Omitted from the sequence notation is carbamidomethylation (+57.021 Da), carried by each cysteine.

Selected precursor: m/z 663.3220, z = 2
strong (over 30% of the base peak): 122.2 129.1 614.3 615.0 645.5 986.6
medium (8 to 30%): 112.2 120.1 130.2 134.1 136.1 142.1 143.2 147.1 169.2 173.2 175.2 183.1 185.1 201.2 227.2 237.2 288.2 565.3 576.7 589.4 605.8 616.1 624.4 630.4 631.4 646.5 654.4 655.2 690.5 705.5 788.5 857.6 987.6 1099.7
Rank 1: KIES[Phospho]LEEEIR
Estimated confidence: secure
PTMs: phosphorylation on S4
Formula: C53H93N14O23P
Calculated monoisotopic mass: 1324.6276 Da
Explained intensity: 26%
Backbone bonds with an ion: 3 of 9
Protein match: Glial fibrillary acidic protein (GFAP, P14136)
Position in protein: 189-198
Species: Homo sapiens
Precursor neutral mass: 1324.629 Da
Order not fixed by the main ion series: K1-S4, L5-E8
Peaks accounted for: 614.3 (parent-H3PO4++) | 986.6 (y8-H3PO4) | 175.2 (y1) | 288.2 (y2) | 654.4 (parent-H2O++) | 987.6 (y8-H3PO4 isotope) | 857.6 (y7-H3PO4) | 788.5 (y6) | 1099.7 (y9-H3PO4)

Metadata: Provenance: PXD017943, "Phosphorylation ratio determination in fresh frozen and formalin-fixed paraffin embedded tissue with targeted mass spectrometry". The specimen is from Homo sapiens. The sample: material: formalin-fixed paraffin-embedded brain tissue; clinical group: normal brain. The peptides were measured on Orbitrap Fusion Lumos. Fragment tolerance: 0.5 m/z.